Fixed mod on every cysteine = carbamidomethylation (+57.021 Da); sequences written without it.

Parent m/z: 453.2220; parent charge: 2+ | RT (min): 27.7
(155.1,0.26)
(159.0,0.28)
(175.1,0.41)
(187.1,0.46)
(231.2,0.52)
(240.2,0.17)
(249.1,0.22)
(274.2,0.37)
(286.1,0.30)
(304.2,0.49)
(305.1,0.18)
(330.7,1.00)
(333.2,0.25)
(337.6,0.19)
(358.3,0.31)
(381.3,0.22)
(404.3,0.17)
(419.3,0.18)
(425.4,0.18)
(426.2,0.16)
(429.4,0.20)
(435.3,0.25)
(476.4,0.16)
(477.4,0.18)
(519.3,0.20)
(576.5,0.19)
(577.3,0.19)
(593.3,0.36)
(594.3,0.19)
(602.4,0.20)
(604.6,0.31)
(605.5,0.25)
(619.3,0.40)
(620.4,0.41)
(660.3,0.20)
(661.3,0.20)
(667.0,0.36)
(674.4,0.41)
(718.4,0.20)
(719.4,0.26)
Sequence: ADVTN(+0.98)AWK
Confidence: high, 99%
Modifications: deamidation on N5
Elemental formula: C40H60N10O14
Calculated mass: 904.4290 Da
Precursor mass error: +0.4 ppm
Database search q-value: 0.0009
Neutral mass: 904.429 Da
Peak assignments: b2 187.1 | b3 286.1 | y2 333.2 | y3 404.3 | y4 519.3 | y5 620.4 | y6 719.4

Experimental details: Experimental condition: organism: enrichment culture (Acetobacterium wieringae and Comamonas sp.); material: cells; medium: H2/bicarbonate minimal medium; treatment: isoprene; time: 10 days. The digest was prepared with trypsin. Mass spectrometer: Orbitrap Fusion Lumos. Fragmentation method: HCD. Low-resolution MS/MS; allow 0.5 m/z on fragment masses.